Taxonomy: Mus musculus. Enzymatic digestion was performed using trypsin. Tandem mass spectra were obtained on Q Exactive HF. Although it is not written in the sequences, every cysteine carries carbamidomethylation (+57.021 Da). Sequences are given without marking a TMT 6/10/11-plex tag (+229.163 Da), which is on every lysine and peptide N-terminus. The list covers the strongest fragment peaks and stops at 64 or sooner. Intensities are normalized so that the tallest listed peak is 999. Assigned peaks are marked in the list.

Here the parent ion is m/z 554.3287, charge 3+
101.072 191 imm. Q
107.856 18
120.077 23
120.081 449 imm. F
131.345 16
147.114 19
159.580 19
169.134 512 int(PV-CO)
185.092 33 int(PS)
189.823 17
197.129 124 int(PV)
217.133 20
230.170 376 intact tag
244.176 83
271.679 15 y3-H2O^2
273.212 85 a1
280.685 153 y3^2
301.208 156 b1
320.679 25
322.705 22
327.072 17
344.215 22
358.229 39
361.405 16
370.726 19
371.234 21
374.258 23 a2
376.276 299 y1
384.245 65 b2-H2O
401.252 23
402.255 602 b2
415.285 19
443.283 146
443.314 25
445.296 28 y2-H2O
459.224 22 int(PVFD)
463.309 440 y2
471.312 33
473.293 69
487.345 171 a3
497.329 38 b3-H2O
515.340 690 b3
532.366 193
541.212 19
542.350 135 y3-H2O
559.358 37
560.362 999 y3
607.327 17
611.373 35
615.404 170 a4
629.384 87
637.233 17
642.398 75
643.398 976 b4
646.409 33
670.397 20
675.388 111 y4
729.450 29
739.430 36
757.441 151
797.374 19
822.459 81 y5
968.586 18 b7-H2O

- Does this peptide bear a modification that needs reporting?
  No, there is none to report.

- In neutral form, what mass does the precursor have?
  It comes to 1659.964 Da, via (m/z − 1.00728) × 3.

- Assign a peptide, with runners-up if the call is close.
  ATIQPVFDPSK
Probability correct: 0.99
Alternatives: -

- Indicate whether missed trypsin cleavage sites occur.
  None present.

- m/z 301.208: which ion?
  The ion b1 gives the peak at m/z 301.208; it corresponds to the first residue (A), charge 1+.

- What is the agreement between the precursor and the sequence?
  That is an error of +2.5 ppm, since the calculated m/z is 554.3273.

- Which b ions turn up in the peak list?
  b1, b2, b3 and b4.